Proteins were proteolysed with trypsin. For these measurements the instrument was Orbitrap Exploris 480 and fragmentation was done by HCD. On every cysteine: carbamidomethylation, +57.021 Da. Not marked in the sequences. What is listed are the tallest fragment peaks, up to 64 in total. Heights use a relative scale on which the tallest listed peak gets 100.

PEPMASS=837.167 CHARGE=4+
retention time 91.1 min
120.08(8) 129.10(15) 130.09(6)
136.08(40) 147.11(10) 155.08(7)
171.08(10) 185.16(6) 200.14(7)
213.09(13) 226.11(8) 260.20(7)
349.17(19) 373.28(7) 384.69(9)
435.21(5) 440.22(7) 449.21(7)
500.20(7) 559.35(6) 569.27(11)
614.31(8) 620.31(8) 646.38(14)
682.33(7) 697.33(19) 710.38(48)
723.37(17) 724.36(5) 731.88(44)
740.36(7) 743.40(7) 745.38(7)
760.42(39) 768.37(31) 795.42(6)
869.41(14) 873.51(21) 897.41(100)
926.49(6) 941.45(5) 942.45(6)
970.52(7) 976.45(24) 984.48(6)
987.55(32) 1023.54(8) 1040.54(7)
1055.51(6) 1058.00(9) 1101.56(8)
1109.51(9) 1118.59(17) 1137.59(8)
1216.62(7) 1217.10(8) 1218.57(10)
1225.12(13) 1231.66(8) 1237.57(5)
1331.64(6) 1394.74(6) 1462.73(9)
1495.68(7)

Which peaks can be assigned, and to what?
147.11: y1+, 260.20: y2+, 373.28: y3+, 559.35: y5+, 646.38: y6+, 760.42: y7+, 873.51: y8+, 987.55: y9+, 1118.59: y10+, 1231.66: y11+, 1394.74: y12+, 1225.12: y23++, 155.08: b1+, 569.27: b4+, 697.33: b5+, 349.17: b5++, 768.37: b6+, 384.69: b6++, 897.41: b7+, 449.21: b7++, 1495.68: b13+, 976.45: b18++, 1058.00: b19++, 129.10: y1-H2O+, 130.09: y1-NH3+, 743.40: y7-NH3+, 970.52: y9-NH3+, 1101.56: y10-NH3+, 1216.62: y23-NH3++, 869.41: a7+, 200.14: KA internal, 213.09: PD internal, 500.20: PDGTE internal, 136.08: immonium Y

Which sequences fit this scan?
(+26.02)-QREEQAEPDGTEVADKAAYLMNLNSADLLK
Assignment confidence: 0.90

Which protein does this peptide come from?
Myosin heavy chain 4 (LOC107982410, L7N035, Anolis carolinensis), residues 373 to 402 (other genes whose proteins hold it: 5).

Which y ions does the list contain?
y1, y2, y3, y5, y6, y7, y8, y9, y10, y11, y12 and y23.